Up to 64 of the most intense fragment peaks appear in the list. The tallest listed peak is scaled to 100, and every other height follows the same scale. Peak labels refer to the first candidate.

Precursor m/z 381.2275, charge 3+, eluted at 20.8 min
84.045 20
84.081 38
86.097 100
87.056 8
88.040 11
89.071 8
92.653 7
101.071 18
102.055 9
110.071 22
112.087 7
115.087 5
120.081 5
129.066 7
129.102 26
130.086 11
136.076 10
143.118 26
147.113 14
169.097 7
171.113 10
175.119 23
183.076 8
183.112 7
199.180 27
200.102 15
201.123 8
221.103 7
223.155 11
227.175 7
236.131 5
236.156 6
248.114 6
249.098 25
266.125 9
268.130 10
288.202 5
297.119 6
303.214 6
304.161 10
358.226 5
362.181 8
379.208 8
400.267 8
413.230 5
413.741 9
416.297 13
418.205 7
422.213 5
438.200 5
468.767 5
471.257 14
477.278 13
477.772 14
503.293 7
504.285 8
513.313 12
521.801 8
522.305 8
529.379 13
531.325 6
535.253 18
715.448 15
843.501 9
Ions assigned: 147.113 -> y1, 303.214 -> y2, 416.297 -> y3, 529.379 -> y4, 715.448 -> y6, 358.226 -> y6^2, 843.501 -> y7, 521.801 -> y9^2, 171.113 -> b2, 129.102 -> y1-H2O, 130.086 -> y1-NH3, 413.741 -> y7-NH3^2, 477.278 -> y8-H2O^2, 477.772 -> y8-NH3^2, 143.118 -> a2, 84.045 -> immonium E-H2O, 84.081 -> immonium K-NH3, 86.097 -> immonium L/I, 101.071 -> immonium Q, 102.055 -> immonium E, 112.087 -> immonium R-NH3, 522.305 -> y9^2+i
Possible sequences: {"VAQQGELLRK": "high"}
PTMs: none; Molecular formula: C49H88N16O15; Precursor mass error: -0.7 ppm; Intensity explained: 49%; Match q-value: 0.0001; Observed mass: 1140.661 Da; Residues the ladder does not order: G5-E6

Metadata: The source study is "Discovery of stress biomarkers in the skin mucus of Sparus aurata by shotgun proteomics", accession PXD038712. Sample species: Sparus aurata. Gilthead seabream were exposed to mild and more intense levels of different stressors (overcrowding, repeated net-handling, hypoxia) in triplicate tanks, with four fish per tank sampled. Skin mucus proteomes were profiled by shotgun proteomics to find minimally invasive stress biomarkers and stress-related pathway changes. Recorded for this sample: material: skin mucus; treatment: hypoxia. Enzymatic digestion was performed using trypsin. The data come from Q Exactive.